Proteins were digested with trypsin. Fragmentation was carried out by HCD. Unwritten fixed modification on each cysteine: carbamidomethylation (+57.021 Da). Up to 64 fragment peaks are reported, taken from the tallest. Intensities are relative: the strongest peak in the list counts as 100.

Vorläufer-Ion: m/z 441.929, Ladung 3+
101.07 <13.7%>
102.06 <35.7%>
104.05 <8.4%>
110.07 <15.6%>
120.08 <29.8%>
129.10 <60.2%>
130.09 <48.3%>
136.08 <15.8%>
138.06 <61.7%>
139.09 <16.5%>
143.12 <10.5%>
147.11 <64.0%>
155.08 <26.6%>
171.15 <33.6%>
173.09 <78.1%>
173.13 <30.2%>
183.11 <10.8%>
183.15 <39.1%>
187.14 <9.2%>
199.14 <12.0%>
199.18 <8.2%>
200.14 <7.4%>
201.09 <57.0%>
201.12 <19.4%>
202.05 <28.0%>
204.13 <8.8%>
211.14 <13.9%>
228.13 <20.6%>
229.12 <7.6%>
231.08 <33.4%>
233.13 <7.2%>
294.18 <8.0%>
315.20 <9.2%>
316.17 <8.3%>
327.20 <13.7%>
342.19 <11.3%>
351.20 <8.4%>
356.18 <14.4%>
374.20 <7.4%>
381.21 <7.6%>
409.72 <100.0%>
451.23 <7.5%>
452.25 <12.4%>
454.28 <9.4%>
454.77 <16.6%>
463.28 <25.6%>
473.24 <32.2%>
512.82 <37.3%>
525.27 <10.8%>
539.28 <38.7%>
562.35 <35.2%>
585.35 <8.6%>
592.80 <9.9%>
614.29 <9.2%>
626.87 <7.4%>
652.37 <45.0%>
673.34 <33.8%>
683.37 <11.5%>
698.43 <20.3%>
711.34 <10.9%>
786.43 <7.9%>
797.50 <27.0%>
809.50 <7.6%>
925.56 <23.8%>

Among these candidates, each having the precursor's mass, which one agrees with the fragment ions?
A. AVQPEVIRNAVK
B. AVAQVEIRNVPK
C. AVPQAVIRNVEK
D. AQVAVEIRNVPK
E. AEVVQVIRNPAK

It is E, AEVVQVIRNPAK. Matched b and y fragment ions: 4 for A, 2 for B, 2 for C, 2 for D and 11 for E.

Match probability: 99%
Peak labels:
173.09 a2+
147.11 y1+
129.10 y1-H2O+
201.09 b2+
130.09 y1-NH3+
512.82 y9++
102.06 immonium E
562.35 y10++
797.50 y7+
463.28 y8++
925.56 y8+
698.43 y6+
201.12 y2-NH3+
454.77 y8-NH3++
327.20 int. VVQ
101.07 immonium Q
315.20 y3+
585.35 y5+
381.21 b4-H2O+
626.87 y11++
200.14 y2-H2O+